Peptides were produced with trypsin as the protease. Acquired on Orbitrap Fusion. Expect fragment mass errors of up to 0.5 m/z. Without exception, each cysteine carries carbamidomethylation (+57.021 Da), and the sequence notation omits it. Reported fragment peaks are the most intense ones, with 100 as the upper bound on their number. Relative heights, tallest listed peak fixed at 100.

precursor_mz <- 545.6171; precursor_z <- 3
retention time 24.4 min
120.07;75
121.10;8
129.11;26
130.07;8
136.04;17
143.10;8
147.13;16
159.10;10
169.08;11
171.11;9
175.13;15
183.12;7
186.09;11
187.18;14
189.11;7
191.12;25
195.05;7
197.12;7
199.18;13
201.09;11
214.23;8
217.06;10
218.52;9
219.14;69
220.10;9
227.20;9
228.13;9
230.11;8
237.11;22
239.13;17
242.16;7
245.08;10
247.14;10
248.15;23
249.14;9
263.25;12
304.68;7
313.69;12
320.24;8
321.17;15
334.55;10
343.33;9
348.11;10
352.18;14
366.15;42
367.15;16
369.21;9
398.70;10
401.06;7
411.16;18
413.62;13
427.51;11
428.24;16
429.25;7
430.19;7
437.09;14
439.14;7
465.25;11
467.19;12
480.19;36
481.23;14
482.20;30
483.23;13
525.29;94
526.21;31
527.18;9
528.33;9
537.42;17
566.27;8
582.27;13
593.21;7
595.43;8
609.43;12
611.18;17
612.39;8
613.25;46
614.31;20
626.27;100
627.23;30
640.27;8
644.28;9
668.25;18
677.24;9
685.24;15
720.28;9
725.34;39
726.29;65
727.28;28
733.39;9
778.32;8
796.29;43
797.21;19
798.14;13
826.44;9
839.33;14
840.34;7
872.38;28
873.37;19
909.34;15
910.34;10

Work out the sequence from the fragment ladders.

The neutral mass calculated from the precursor m/z 545.6171 and charge 3+ is 1633.829 Da.

y ladder from the C-terminus, baseline water + proton = 19.018:
y1 147.13: +128.11 = K/Q
y2 248.15: +101.02 = T
y3 411.16: +163.01 = Y
y4 482.20: +71.04 = A
y5 613.25: +131.05 = M
y6 726.29: +113.04 = L/I
y7 839.33: +113.04 = L/I
From the last y ion to the intact peptide (MH+): 795.51 = unidentified residues

b series read N-terminus first; origin at a proton (1.007):
b2 239.13: +238.12 = a gap (could be H + T, in either order)
b3 352.18: +113.05 = L/I
b4 480.19: +128.01 = K/Q
b5 611.18: +130.99 = M
b6 668.25: +57.07 = G
b7 796.29: +128.04 = K/Q
b8 909.34: +113.05 = L/I

Partial sequence: <238.12>L(K/Q)MG(K/Q)LLMAYT(K/Q). Each L may be isoleucine.

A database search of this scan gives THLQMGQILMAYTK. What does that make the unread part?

- TH: calculated 238.107, observed 238.12
Whole peptide: calculated 1633.832 Da, measured 1633.829.

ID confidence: 0.99
Fragment annotation:
120.07  b2^2
136.04  imm Y
147.13  y1
230.11  y2-H2O
239.13  b2
248.15  y2
352.18  b3
398.70  b7^2
411.16  y3
480.19  b4
481.23  b4 13C
482.20  y4
483.23  y4 13C
593.21  b5-H2O
611.18  b5
613.25  y5
614.31  y5 13C
640.27  a6
668.25  b6
726.29  y6
727.28  y6 13C
778.32  b7-H2O
796.29  b7
797.21  b7 13C
839.33  y7
840.34  y7 13C
909.34  b8
910.34  b8 13C